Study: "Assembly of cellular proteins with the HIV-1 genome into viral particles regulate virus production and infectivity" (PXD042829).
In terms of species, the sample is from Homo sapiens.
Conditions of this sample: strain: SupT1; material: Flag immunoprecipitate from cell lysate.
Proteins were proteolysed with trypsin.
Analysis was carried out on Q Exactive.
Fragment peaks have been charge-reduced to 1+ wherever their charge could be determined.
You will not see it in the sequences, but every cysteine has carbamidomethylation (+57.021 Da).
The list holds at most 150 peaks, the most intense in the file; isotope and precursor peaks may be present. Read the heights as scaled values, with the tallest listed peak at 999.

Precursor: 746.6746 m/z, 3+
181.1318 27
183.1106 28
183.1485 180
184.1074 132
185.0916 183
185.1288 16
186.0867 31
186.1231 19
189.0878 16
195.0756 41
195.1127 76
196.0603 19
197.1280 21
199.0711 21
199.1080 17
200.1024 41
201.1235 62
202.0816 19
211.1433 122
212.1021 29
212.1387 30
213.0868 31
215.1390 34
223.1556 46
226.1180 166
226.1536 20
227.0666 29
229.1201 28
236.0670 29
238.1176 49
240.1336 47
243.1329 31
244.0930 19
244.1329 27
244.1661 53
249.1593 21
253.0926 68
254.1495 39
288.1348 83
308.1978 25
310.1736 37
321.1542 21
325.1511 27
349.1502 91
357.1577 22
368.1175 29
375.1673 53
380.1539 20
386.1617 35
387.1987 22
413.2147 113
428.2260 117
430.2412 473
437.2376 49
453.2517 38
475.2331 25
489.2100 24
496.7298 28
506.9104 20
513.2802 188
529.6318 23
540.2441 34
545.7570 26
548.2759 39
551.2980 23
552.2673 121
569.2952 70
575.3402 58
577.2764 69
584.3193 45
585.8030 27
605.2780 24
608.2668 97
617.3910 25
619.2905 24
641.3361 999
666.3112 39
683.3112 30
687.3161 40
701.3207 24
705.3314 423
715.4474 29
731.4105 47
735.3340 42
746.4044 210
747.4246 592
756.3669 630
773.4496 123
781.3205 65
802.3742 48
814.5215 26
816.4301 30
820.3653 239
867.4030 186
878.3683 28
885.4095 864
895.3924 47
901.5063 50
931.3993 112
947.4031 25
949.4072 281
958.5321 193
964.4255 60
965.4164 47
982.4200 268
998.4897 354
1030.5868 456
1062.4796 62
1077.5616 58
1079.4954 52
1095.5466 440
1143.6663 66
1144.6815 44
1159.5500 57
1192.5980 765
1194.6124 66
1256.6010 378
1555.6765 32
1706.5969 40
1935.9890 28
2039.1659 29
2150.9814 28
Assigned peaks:
m/z 641.3361: y7-CH4SO
m/z 885.4095: y9-CH4SO
m/z 1192.5980: y12-CH4SO
m/z 756.3669: y8-CH4SO
m/z 430.2412: y4
m/z 1095.5466: y11-CH4SO
m/z 705.3314: y7
m/z 1256.6010: y12
m/z 998.4897: y10-CH4SO
m/z 949.4072: y9
m/z 982.4200: b8
m/z 820.3653: y8
m/z 513.2802: y5-CH4SO
m/z 867.4030: b7
m/z 185.0916: b2
m/z 552.2673: int PPLED
m/z 413.2147: y4-NH3
m/z 931.3993: y9-H2O
m/z 577.2764: y5
m/z 1062.4796: y10
m/z 964.4255: b8-H2O
m/z 1159.5500: y11
m/z 375.1673: b3
m/z 1079.4954: b9
m/z 437.2376: int PPLE
m/z 965.4164: b8-NH3
m/z 584.3193: y6-CH4SO
m/z 687.3161: b6-NH3
m/z 540.2441: b9²⁺
m/z 2150.9814: y19
m/z 308.1978: int PPL
m/z 489.2100: int PW(+3.99)SN
m/z 701.3207: b12-NH3²⁺
m/z 357.1577: b3-H2O
m/z 244.0930: int DGA
Likeliest peptide: SPW(+3.99)SNKYDPPLEDGAM(+15.99)PSAR, 90%
Molecular formula: C96H144N26O34S
Intensity explained: 60%
Backbone bonds with an ion: 12 of 19
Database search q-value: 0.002
Taxon: Homo sapiens
Neutral mass: 2237.002 Da
Order not fixed by the main ion series: S4-Y7, G14-A15, P17-R20